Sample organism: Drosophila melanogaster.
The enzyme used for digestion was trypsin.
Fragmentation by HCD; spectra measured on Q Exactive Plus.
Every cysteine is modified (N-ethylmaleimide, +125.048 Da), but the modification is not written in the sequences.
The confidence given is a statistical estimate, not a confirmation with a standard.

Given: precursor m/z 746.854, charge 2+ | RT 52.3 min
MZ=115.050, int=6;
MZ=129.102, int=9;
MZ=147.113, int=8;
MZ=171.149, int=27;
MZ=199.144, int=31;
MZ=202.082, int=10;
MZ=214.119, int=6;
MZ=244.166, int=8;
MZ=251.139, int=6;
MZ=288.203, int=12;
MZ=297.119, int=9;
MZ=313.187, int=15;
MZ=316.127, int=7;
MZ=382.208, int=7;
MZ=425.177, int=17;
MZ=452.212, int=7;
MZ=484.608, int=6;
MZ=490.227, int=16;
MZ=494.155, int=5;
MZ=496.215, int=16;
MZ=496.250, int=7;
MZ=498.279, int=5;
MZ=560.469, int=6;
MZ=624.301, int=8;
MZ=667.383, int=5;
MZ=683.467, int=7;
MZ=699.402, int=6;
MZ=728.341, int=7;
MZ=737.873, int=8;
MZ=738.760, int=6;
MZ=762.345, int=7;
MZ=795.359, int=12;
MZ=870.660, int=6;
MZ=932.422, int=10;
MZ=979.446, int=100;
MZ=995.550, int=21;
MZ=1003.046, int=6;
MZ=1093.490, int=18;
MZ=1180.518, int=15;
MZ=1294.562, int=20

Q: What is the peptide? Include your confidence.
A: VVNSNPSGNGGDFTK [0.99]

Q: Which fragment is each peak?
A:
- 115.050: int GG
- 129.102: y1-H2O
- 147.113: y1
- 171.149: a2
- 199.144: b2
- 202.082: int NS
- 214.119: int VN
- 313.187: b3
- 316.127: int NSN
- 382.208: b4-H2O
- 490.227: y10++
- 496.250: b5-H2O
- 624.301: y6
- 795.359: y8
- 979.446: y10
- 1093.490: y11
- 1180.518: y12
- 1294.562: y13